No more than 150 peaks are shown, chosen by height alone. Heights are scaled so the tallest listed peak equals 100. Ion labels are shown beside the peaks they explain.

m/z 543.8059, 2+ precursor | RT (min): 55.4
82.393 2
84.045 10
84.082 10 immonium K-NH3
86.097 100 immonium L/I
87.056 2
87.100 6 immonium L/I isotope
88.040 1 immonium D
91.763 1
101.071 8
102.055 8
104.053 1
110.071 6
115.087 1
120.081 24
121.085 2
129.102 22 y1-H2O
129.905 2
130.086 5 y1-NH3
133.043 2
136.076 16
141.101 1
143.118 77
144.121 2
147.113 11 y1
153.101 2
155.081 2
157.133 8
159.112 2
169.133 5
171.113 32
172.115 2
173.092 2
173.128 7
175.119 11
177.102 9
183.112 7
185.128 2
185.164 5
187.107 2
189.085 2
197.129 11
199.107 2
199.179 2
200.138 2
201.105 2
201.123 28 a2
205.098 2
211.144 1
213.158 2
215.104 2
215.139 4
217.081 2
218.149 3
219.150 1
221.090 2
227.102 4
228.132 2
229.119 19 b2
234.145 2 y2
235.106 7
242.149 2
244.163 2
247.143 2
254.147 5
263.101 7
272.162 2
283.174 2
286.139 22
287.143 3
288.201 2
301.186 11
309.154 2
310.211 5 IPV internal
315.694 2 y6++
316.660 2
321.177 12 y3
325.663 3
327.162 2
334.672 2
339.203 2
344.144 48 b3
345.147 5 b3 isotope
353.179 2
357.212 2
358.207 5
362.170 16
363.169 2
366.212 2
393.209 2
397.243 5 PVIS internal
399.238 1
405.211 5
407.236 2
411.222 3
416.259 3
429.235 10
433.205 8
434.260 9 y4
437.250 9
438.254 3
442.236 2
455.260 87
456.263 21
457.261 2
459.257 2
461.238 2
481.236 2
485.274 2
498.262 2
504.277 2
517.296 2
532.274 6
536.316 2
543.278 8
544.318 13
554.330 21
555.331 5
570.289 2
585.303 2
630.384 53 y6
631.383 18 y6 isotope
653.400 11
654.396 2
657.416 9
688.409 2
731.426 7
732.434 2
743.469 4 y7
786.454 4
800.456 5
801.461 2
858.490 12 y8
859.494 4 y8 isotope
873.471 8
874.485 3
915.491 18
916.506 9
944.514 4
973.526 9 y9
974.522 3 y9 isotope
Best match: LDDIPVISSK
Match probability: 98%
Alternative assignments: none found
Formula: C48H83N11O17
Calculated mass: 1085.5968 Da
Error: +0.4 ppm
Matched intensity: 35%
Backbone bonds with an ion: 8 of 9
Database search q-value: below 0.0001
Protein's organism: Nasonia vitripennis
Measured neutral mass: 1085.597 Da
Residues the ladder does not order: P5-V6
Further peaks fit a co-eluting peptide: AVDFVVPGPGK [z=2] - 171.113 = b2, 286.139 = b3, 301.186 = y3, 358.207 = y4, 455.260 = y5, 532.274 = b5, 554.330 = y6, 653.400 = y7, 915.491 = y9

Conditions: Sample origin: Nasonia vitripennis. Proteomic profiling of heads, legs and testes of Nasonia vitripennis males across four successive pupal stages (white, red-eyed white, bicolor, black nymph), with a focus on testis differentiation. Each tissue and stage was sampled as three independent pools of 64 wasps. Enzyme used for proteolysis: trypsin. The measurements were made on Q Exactive HF.